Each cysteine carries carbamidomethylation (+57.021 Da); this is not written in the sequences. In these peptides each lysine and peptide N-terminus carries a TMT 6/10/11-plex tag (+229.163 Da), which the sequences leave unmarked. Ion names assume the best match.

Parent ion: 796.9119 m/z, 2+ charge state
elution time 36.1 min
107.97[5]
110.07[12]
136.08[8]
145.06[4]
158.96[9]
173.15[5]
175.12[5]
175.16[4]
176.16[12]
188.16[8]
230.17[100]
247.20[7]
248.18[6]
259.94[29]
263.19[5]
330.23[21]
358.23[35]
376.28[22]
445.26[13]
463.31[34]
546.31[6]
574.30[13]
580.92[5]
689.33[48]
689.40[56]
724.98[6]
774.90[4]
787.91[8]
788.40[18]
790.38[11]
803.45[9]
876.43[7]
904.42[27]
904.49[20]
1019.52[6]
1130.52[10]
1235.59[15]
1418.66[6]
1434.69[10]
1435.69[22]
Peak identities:
376.28 y1
463.31 y2
689.40 y4
803.45 y5
904.49 y6
1019.52 y7
1235.59 y9
358.23 b1
445.26 b2
574.30 b3
689.33 b4
790.38 b5
904.42 b6
1130.52 b8
330.23 a1
546.31 a3
876.43 a6
787.91 precursor-H2O(2+)
788.40 precursor-NH3(2+)
230.17 intact tag
Match: QSEDTNPESK, probability 0.99
Chemical formula: C60[13C]8H111N15[15N]2O26; Calculated monoisotopic mass: 1591.8095 Da; Precursor mass error: -0.2 ppm; Backbone bonds with an ion: 8 of 9; Organism: Mus musculus; Stretches of unproven order: P7-E8

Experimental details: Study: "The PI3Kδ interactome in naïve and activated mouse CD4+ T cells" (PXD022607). Material from Mus musculus was analysed. The sample: material: CD4+ T cell blasts; extract: streptavidin affinity purification; mixed: p110δ-AviTag vs control pull-down, unstimulated vs TCR-stimulated. The protease used was trypsin. Mass spectrometer: Q Exactive Plus. Fragmentation method: HCD.